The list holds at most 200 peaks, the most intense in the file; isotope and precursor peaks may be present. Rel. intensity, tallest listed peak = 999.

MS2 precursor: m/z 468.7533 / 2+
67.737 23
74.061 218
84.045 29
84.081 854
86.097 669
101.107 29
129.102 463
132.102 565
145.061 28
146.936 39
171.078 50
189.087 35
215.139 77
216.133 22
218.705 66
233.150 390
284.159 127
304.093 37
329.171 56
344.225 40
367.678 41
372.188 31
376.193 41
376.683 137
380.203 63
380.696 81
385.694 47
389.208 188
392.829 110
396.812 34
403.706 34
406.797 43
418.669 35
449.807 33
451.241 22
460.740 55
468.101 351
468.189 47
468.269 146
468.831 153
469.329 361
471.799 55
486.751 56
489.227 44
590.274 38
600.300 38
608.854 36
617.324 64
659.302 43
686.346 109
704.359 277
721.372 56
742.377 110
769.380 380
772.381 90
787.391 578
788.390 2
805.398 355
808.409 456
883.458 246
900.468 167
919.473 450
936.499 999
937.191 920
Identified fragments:
m/z 132.10: y1 +L
m/z 233.15: y2 +T
m/z 721.37: y7
m/z 808.41: y8 +S
m/z 216.13: b2 +KS
m/z 344.23: b3 +K
m/z 617.32: b6 +ESG
m/z 704.36: b7 +S
m/z 805.40: b8 +T
m/z 215.14: y2-H2O
m/z 600.30: b6-NH3
m/z 686.35: b7-H2O
m/z 787.39: b8-H2O
m/z 101.11: a1
m/z 936.50: prec
m/z 74.06: imm. T
m/z 84.05: imm. E-H2O
m/z 84.08: imm. K-NH3
m/z 86.10: imm. L/I
m/z 788.39: b8-H2O isotope
Peptide matches: {"KSKESGSTL": "firm"}
Modified residues: none
Molecular formula: C38H69N11O16
Theoretical neutral mass: 935.4924 Da
Intensity explained: 51%
Backbone bonds with an ion: 6 of 8
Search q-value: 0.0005
Source protein: MYND-type zinc finger-containing chromatin reader ZMYND8 (ZMYND8, Q9ULU4)
Position in protein: 1113-1121
Species: Homo sapiens
Order not shown by the fragments: E4-G6

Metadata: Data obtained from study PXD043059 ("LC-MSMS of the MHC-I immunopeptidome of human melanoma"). This one is from Homo sapiens. The sample: extract: MHC class I immunoprecipitated peptides. No protease was used to prepare these peptides. Source instrument: orbitrap.